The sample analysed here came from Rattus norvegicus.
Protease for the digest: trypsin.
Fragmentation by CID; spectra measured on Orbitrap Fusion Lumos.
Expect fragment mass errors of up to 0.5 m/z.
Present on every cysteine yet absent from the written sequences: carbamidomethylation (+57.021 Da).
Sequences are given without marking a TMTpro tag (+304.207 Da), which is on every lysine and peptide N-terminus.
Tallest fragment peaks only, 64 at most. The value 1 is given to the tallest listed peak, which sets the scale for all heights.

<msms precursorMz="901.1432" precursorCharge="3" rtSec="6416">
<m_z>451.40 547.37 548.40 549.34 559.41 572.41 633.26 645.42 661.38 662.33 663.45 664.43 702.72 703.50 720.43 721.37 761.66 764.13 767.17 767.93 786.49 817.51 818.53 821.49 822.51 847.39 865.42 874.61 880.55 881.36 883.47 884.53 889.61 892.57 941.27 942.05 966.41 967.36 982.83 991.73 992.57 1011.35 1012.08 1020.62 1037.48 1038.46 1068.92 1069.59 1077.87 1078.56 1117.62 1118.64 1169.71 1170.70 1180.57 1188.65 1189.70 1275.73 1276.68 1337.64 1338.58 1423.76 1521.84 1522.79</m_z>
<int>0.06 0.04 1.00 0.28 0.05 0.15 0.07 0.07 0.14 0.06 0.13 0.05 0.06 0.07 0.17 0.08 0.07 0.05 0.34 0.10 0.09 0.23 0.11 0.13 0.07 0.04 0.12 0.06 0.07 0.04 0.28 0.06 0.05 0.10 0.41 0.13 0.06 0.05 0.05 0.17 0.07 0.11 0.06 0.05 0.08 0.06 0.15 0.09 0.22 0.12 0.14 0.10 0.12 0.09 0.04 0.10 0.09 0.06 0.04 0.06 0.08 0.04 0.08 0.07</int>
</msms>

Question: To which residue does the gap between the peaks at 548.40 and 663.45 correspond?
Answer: Peak-to-peak difference 115.05; matches aspartate (D), residue mass 115.03.

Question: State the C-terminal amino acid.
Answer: Lysine [K].

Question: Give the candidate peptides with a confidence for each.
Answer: DQIGVSGGVASFVCQATGDPK
Conf.: secure
Alternative assignments: none found

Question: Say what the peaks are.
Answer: 451.40 -> y(1); 548.40 -> y(2); 663.45 -> y(3); 720.43 -> y(4); 821.49 -> y(5); 892.57 -> y(6); 1020.62 -> y(7); 1180.57 -> y(8); 661.38 -> b(3); 817.51 -> b(5); 1117.62 -> b(9); 1188.65 -> b(10); 1275.73 -> b(11); 1521.84 -> b(13); 761.66 -> b(13)²⁺; 941.27 -> b(16)²⁺; 991.73 -> b(17)²⁺; 645.42 -> y(3)-H2O; 874.61 -> y(6)-H2O; 1077.87 -> y(19)²⁺ or b(19)²⁺; 549.34 -> y(2)+i; 662.33 -> b(3)+i; 664.43 -> y(3)+i; 721.37 -> y(4)+i; 818.53 -> b(5)+i; 822.51 -> y(5)+i; 1118.64 -> b(9)+i; 1189.70 -> b(10)+i; 1276.68 -> b(11)+i; 1522.79 -> b(13)+i

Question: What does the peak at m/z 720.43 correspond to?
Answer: m/z 720.43 is identified as y(4), representing the last 4 residues (GDPK), charge 1+.

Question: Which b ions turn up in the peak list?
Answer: b3, b5, b9, b10, b11, b13, b16 and b17.

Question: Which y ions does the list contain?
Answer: y1, y2, y3, y4, y5, y6, y7 and y8.

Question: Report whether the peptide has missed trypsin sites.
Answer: None were missed.